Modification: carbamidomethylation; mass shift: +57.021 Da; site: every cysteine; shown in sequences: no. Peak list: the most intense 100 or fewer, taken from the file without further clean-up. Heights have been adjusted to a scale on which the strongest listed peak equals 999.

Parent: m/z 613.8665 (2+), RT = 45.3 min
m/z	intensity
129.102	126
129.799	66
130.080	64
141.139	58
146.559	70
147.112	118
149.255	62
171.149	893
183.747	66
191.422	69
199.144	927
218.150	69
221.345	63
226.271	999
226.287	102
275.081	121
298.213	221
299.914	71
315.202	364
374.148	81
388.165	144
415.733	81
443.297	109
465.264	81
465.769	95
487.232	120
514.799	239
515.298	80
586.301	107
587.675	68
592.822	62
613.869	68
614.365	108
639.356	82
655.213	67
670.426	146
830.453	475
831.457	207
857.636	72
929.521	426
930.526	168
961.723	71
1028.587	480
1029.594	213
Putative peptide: VVVVCNLKPAK
Confidence in the match: high, 99%
Bond coverage: 8 of 10
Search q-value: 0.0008
Protein match: tRNA-binding domain-containing protein (CHLRE_03g145967v5, A0A2K3DVD7)
Protein positions: 338-348
Stretches of unproven order: N6-L7
Identified fragments:
y1	147.112
y2	218.150
y3	315.202
y4	443.297
y6	670.426
y7	830.453
y7(2+)	415.733
y8	929.521
y8(2+)	465.264
y9	1028.587
y9(2+)	514.799
b2	199.144
b3	298.213
y1-H2O	129.102
a2	171.149
p(2+)	613.869
CN internal	275.081
VCN internal	374.148
CNL internal	388.165
VCNL internal	487.232
y8(2+)+i	465.769
y9(2+)+i	515.298
y7+i	831.457
y8+i	930.526
y9+i	1029.594

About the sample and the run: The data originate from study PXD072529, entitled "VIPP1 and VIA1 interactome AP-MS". The study's record names Synechocystis sp. PCC 6803 and Chlamydomonas reinhardtii. Digitonin lysis, anti-VIPP1 (Protein A Dynabeads) or anti-FLAG M2 immunoprecipitation, SDS-PAGE, in-gel reduction, alkylation and trypsin digestion; nano-LC C18 with Orbitrap Exploris 480 FAIMS DDA or Orbitrap Astral DIA. Experimental condition: extract: co-immunoprecipitation eluate, in-gel trypsin digest. Proteolytic enzyme: trypsin. Fragmented by HCD.